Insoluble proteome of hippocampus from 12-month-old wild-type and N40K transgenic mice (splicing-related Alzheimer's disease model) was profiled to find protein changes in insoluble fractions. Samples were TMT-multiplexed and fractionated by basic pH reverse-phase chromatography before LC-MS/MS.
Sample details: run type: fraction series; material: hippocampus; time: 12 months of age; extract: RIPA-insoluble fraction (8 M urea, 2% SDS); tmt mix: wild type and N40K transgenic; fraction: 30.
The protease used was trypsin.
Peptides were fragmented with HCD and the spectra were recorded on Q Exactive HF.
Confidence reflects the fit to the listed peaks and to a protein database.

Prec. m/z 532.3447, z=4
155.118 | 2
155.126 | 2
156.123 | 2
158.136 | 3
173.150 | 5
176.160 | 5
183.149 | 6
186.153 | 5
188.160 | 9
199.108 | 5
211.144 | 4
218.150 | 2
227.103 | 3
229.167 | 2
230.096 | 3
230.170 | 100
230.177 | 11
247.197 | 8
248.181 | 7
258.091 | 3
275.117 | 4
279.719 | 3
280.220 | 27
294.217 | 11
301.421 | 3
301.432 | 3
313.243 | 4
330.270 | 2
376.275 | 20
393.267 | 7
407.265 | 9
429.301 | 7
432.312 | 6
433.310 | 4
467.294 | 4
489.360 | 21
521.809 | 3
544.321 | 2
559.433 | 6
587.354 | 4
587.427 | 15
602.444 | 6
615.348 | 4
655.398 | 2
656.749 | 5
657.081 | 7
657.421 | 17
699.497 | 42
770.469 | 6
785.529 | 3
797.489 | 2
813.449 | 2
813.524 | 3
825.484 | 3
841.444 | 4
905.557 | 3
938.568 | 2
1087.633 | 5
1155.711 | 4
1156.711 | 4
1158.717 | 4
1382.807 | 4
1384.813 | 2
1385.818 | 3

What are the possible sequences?
(tmt)-K(tmt)PEPC(cam)K(tmt)PILK(tmt)
ID confidence: very strong

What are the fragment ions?
376.275,y1
489.360,y2
602.444,y3
699.497,y4
657.421,y7 2+
770.469,y9 2+
587.427,b1
294.217,b1 2+
813.524,b3
407.265,b3 2+
559.433,a1
785.529,a3
615.348,int. PC(cam)K(tmt)
825.484,int. PC(cam)K(tmt)PI
841.444,int. PEPC(cam)K(tmt)
938.568,int. PC(cam)K(tmt)PIL
230.170,tag ion

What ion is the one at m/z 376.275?
m/z 376.275 is due to y1, that is, the last residue (K), charge 1+.

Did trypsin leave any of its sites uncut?
No.

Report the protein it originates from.
Syntaxin-binding protein 5 (Stxbp5, Q8K400), residues 289 to 298.